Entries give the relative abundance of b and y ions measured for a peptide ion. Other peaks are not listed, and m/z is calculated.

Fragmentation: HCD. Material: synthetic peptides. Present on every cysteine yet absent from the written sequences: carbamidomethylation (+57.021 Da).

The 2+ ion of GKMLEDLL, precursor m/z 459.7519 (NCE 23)
132.102 999 y1
186.124 141 b2
245.186 157 y2
280.149 5 b5++
317.164 49 b3
337.663 61 b6++
360.213 41 y3
394.205 45 b7++
430.248 217 b4
489.255 60 y4
559.291 206 b5
602.340 16 y5
674.318 770 b6
733.380 18 y6
787.402 907 b7

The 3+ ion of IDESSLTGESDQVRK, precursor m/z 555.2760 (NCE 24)
147.113 8 y1
229.118 222 b2
265.674 5 y4++
303.214 8 y2
358.161 40 b3
366.704 8 y6++
402.282 3 y3
445.193 10 b4
459.736 35 y8++
510.259 65 y9++
530.341 17 y4
532.225 6 b5
566.801 58 y10++
610.318 157 y11++
645.309 5 b6
653.833 312 y12++
718.355 784 y13++
732.400 17 y6
746.357 3 b7
775.868 999 y14++
861.442 7 y7
918.464 29 y8
1019.512 30 y9
1132.596 3 y10
1219.628 3 y11

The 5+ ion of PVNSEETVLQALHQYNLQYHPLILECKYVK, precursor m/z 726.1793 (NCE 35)
147.113 675 y1
197.128 999 b2
233.128 77 y5+++
246.181 434 y2
311.171 817 b3
349.189 74 y5++
398.203 390 b4
409.245 394 y3
527.246 557 b5
537.340 140 y4
631.862 237 y10++
656.289 697 b6
697.370 388 y5
757.336 381 b7
781.924 83 y12++
782.740 105 y18+++
820.435 121 y19+++
826.413 333 y6
856.405 200 b8
902.495 87 y14++
924.495 130 y22+++
939.497 363 y7
957.518 72 y23+++
959.516 155 y15++
969.489 247 b9
1052.581 340 y8
1105.077 99 y17++
1165.665 183 y9
1173.607 162 y18++
1262.718 958 y10
1281.668 74 b12

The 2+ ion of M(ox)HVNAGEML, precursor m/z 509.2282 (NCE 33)
132.102 892 y1
263.142 319 y2
285.102 314 b2
384.170 322 b3
498.213 169 b4
569.250 268 b5
626.271 369 b6
755.314 999 b7

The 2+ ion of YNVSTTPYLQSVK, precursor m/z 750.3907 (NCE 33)
147.113 40 y1
246.181 16 y2
278.114 999 b2
333.213 70 y3
377.182 108 b3
417.740 30 y7++
461.272 99 y4
464.214 25 b4
468.263 7 y8++
562.303 4 y10++
565.262 5 b5
574.356 80 y5
666.309 8 b6
737.419 22 y6
834.472 440 y7
935.520 148 y8
1036.567 140 y9
1123.599 336 y10
1222.668 117 y11
1336.711 11 y12

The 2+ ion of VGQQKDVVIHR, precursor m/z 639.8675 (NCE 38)
157.097 61 b2
175.119 600 y1
285.156 278 b3
312.178 297 y2
413.214 112 b4
425.262 282 y3
433.764 47 y7++
524.330 305 y4
552.812 183 b10++
590.333 276 y10++
623.399 611 y5
656.336 41 b6
738.426 999 y6
866.521 719 y7
994.579 441 y8

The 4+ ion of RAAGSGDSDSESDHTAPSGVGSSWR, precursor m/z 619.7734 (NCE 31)
175.119 51 y1
228.146 4 b2
268.135 16 y4++
296.646 17 y5++
299.183 18 b3
308.146 19 b7++
346.180 12 y6++
351.662 20 b8++
356.204 17 b4
361.198 57 y2
409.175 10 b9++
443.236 43 b5
448.230 129 y3
466.733 54 y9++
500.258 45 b6
535.262 163 y4
592.284 999 y5
615.284 192 b7
621.305 9 y12++
686.772 77 b14++
691.352 53 y6
702.317 35 b8
722.334 20 y14++
737.295 186 b15++
748.374 85 y7
750.316 12 y23+++
772.814 490 b16++
786.856 12 y15++
817.344 101 b9
830.372 57 y16++
835.406 87 y8
864.856 43 b18++
887.885 21 y17++
893.367 391 b19++
904.375 23 b10
931.401 16 y18++
932.458 61 y9
942.901 42 b20++
971.412 20 b21++
1003.496 15 y10
1033.418 8 b11
1104.543 17 y11
1120.450 9 b12
1235.477 38 b13
1372.536 11 b14

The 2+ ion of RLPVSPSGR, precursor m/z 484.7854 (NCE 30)
175.119 221 y1
232.140 19 y2
270.192 210 b2
350.193 221 y7++
406.735 16 y8++
416.225 87 y4
466.314 167 b4
503.257 166 y5
553.346 406 b5
602.326 71 y6
699.378 999 y7
737.430 118 b7
794.452 236 b8
812.462 577 y8

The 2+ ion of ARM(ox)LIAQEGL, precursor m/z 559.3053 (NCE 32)
132.102 527 y1
189.123 621 y2
228.146 44 b2
301.178 33 b5++
318.166 134 y3
336.697 118 b6++
375.181 62 b3
400.726 58 b7++
446.225 40 y4
465.247 90 b8++
488.265 257 b4
517.262 55 y5
601.349 999 b5
672.386 757 b6
800.445 790 b7
929.487 431 b8
986.509 260 b9

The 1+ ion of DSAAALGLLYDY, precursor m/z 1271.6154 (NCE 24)
182.081 2 y1
274.103 3 b3
297.108 6 y2
345.140 12 b4
416.178 97 b5
460.171 51 y3
529.262 200 b6
573.255 34 y4
586.283 360 b7
686.340 54 y5
699.367 999 b8
743.361 187 y6
812.451 907 b9
856.445 172 y7
927.482 93 y8
975.515 358 b10
998.519 31 y9
1069.556 12 y10
1090.542 134 b11

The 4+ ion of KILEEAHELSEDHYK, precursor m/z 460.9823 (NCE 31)
147.113 299 y1
224.121 284 y3++
242.186 98 b2
281.635 297 y4++
310.176 481 y2
346.156 17 y5++
386.512 328 y9+++
389.672 107 y6++
410.191 171 y10+++
411.229 122 b7++
446.214 66 y7++
447.235 403 y3
453.205 33 y11+++
475.751 257 b8++
484.313 28 b4
510.735 37 y8++
511.251 73 b13+++
532.293 94 b9++
533.914 215 y13+++
562.262 339 y4
565.606 61 b14+++
571.609 109 y14+++
575.809 78 b10++
579.265 442 y9++
613.356 105 b5
614.783 261 y10++
679.305 479 y11++
684.393 94 b6
691.305 257 y5
697.844 74 b12++
743.826 999 y12++
778.337 541 y6
800.368 609 y13++
821.452 30 b7
891.421 331 y7
1020.463 258 y8
1157.522 37 y9

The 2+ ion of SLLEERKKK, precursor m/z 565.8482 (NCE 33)
147.113 303 y1
201.123 665 b2
275.208 146 y2
314.207 126 b3
344.727 35 y5++
403.303 52 y3
409.248 58 y6++
443.250 30 b4
465.790 478 y7++
492.795 358 b8++
522.332 175 y8++
559.404 162 y4
572.293 13 b5
688.446 337 y5
728.394 70 b6
817.489 715 y6
856.489 229 b7
930.573 999 y7
984.584 380 b8

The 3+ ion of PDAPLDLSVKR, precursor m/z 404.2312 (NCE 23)
175.119 99 y1
213.087 287 b2
245.161 114 y4++
284.124 222 b3
301.703 830 y5++
303.214 79 y2
359.216 71 y6++
381.177 59 b4
402.282 146 y3
415.758 37 y7++
464.285 916 y8++
489.314 397 y4
494.261 124 b5
499.803 737 y9++
557.317 999 y10++
602.398 94 y5
609.288 492 b6
717.425 125 y6
830.509 53 y7
927.562 42 y8